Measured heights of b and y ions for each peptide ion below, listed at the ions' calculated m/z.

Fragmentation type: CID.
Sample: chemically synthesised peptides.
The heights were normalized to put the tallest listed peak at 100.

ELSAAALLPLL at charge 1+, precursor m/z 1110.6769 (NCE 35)
(342.239; 2) <y3+>,
(401.203; 1) <b4+>,
(455.323; 4) <y4+>,
(472.240; 1) <b5+>,
(543.277; 7) <b6+>,
(568.407; 1) <y5+>,
(656.361; 41) <b7+>,
(710.481; 1) <y7+>,
(769.445; 100) <b8+>,
(781.518; 1) <y8+>,
(866.498; 17) <b9+>,
(868.550; 1) <y9+>,
(979.582; 39) <b10+>,
(981.634; 1) <y10+>

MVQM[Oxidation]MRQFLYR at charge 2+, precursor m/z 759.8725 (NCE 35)
(231.116; 6) <b2+>,
(338.182; 67) <y2+>,
(359.175; 32) <b3+>,
(397.180; 6) <b6++>,
(451.266; 32) <y3+>,
(461.209; 3) <b7++>,
(506.210; 21) <b4+>,
(507.271; 44) <y7++>,
(534.743; 14) <b8++>,
(580.789; 18) <y8++>,
(591.285; 27) <b9++>,
(598.335; 69) <y4+>,
(637.251; 38) <b5+>,
(672.817; 24) <b10++>,
(694.352; 14) <y10++>,
(726.393; 93) <y5+>,
(793.352; 32) <b6+>,
(882.494; 12) <y6+>,
(921.410; 28) <b7+>,
(1013.535; 14) <y7+>,
(1068.479; 27) <b8+>,
(1160.570; 2) <y8+>,
(1181.563; 66) <b9+>,
(1344.626; 100) <b10+>

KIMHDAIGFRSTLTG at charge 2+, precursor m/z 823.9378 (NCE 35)
(242.186; 2) <b2+>,
(290.171; 2) <y3+>,
(373.227; 8) <b3+>,
(391.214; 2) <y7++>,
(391.219; 2) <y4+>,
(405.221; 1) <b7++>,
(476.267; 1) <y9++>,
(478.251; 2) <y5+>,
(507.265; 2) <b9++>,
(510.286; 24) <b4+>,
(569.299; 8) <y11++>,
(585.316; 8) <b10++>,
(625.313; 61) <b5+>,
(628.832; 9) <b11++>,
(634.352; 32) <y6+>,
(637.828; 21) <y12++>,
(679.356; 25) <b12++>,
(696.350; 22) <b6+>,
(703.348; 54) <y13++>,
(735.898; 100) <b13++>,
(759.890; 56) <y14++>,
(781.420; 35) <y7+>,
(786.422; 84) <b14++>,
(809.434; 47) <b7+>

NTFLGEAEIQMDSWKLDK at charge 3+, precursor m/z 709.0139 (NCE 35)
(216.098; 3) <b2+>,
(252.163; 1) <y4++>,
(262.140; 1) <y2+>,
(345.203; 6) <y5++>,
(363.166; 8) <b3+>,
(375.224; 1) <y3+>,
(388.719; 1) <y6++>,
(446.232; 1) <y7++>,
(476.250; 5) <b4+>,
(503.319; 1) <y4+>,
(511.752; 1) <y8++>,
(533.272; 1) <b5+>,
(632.324; 2) <y10++>,
(662.314; 1) <b6+>,
(696.845; 7) <y11++>,
(732.364; 10) <y12++>,
(733.352; 2) <b7+>,
(776.430; 1) <y6+>,
(796.885; 7) <y13++>,
(825.396; 90) <y14++>,
(862.394; 1) <b8+>,
(881.938; 80) <y15++>,
(891.457; 1) <y7+>,
(932.451; 1) <b16++>,
(955.472; 100) <y16++>,
(975.478; 1) <b9+>,
(989.964; 3) <b17++>,
(1005.996; 2) <y17++>,
(1022.498; 4) <y8+>,
(1103.537; 1) <b10+>,
(1150.556; 1) <y9+>,
(1234.577; 1) <b11+>,
(1263.640; 1) <y10+>,
(1349.604; 1) <b12+>,
(1392.683; 1) <y11+>,
(1463.720; 1) <y12+>,
(1649.784; 1) <y14+>

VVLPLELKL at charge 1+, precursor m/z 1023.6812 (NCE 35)
(312.228; 3) <b3+>,
(373.281; 4) <y3+>,
(409.281; 2) <b4+>,
(502.324; 5) <y4+>,
(522.365; 3) <b5+>,
(615.408; 1) <y5+>,
(651.408; 75) <b6+>,
(712.460; 100) <y6+>,
(764.492; 58) <b7+>,
(825.544; 35) <y7+>,
(892.587; 17) <b8+>,
(924.613; 1) <y8+>

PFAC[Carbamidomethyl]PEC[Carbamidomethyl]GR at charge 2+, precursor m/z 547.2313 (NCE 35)
(175.119; 1) <y1+>,
(232.140; 3) <y2+>,
(245.128; 33) <b2+>,
(261.110; 1) <y4++>,
(309.637; 1) <y5++>,
(316.166; 19) <b3+>,
(389.652; 6) <y6++>,
(392.171; 7) <y3+>,
(425.171; 1) <y7++>,
(476.196; 41) <b4+>,
(498.705; 11) <y8++>,
(521.214; 3) <y4+>,
(573.249; 1) <b5+>,
(618.266; 99) <y5+>,
(702.292; 6) <b6+>,
(778.297; 53) <y6+>,
(849.334; 100) <y7+>,
(862.322; 1) <b7+>,
(919.344; 1) <b8+>,
(996.403; 11) <y8+>

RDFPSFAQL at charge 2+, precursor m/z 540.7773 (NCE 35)
(258.632; 1) <b4++>,
(260.160; 11) <y2+>,
(272.135; 1) <b2+>,
(302.148; 1) <b5++>,
(331.198; 9) <y3+>,
(375.682; 4) <b6++>,
(411.201; 100) <b7++>,
(419.204; 23) <b3+>,
(475.230; 80) <b8++>,
(478.266; 5) <y4+>,
(516.257; 2) <b4+>,
(565.298; 1) <y5+>,
(603.289; 10) <b5+>,
(662.351; 11) <y6+>,
(750.357; 49) <b6+>,
(809.419; 1) <y7+>,
(821.394; 35) <b7+>,
(949.453; 20) <b8+>

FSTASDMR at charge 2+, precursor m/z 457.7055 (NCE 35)
(175.119; 5) <y1+>,
(235.108; 40) <b2+>,
(290.131; 1) <y5++>,
(306.159; 48) <y2+>,
(336.155; 4) <b3+>,
(340.655; 12) <y6++>,
(384.171; 3) <y7++>,
(407.193; 13) <b4+>,
(421.186; 12) <y3+>,
(494.225; 3) <b5+>,
(508.218; 37) <y4+>,
(579.255; 31) <y5+>,
(609.251; 21) <b6+>,
(680.303; 100) <y6+>,
(740.292; 4) <b7+>,
(767.335; 21) <y7+>